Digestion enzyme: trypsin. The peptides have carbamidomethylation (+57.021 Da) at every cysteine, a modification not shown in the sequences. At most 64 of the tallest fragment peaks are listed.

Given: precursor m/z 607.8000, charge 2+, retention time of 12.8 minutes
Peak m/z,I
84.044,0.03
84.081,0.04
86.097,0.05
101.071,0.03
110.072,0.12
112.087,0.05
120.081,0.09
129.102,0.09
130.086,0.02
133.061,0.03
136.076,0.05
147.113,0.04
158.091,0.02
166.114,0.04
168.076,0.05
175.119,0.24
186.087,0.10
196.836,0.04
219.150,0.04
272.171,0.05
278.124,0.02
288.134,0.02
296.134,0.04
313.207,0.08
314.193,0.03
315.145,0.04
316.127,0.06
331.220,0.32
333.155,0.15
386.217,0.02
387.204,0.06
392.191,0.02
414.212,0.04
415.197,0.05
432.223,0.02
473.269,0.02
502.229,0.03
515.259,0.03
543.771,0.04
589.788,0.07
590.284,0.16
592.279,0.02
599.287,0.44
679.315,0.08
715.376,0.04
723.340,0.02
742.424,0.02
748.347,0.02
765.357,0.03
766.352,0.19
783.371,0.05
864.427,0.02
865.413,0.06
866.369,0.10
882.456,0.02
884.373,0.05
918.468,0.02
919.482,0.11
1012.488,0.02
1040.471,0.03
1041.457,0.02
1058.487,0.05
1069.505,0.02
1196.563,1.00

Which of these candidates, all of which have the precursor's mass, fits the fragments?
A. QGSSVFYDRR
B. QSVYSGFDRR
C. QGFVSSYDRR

C, i.e. QGFVSSYDRR.

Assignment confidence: confident, 99%
Peak labels: {"imm Q-NH3": 84.044, "a1": 101.071, "imm R-NH3": 112.087, "imm F": 120.081, "imm Y": 136.076, "a2": 158.091, "b2-H2O": 168.076, "y1": 175.119, "b2": 186.087, "y2-H2O": 313.207, "y2-NH3": 314.193, "b3-H2O": 315.145, "b3-NH3": 316.127, "y2": 331.220, "b3": 333.155, "y6(2+)": 392.191, "b4-H2O": 414.212, "b4-NH3": 415.197, "b4": 432.223, "b5-NH3": 502.229, "y8(2+)": 515.259, "y9(2+)": 543.771, "y4-NH3": 592.279, "precursor-NH3(2+)": 599.287, "y5-NH3": 679.315, "y6-H2O": 765.357, "y6-NH3": 766.352, "y6": 783.371, "y7-H2O": 864.427, "y7-NH3": 865.413, "b8-H2O": 866.369, "b8": 884.373, "y8-NH3": 1012.488, "b9": 1040.471, "y9-NH3": 1069.505}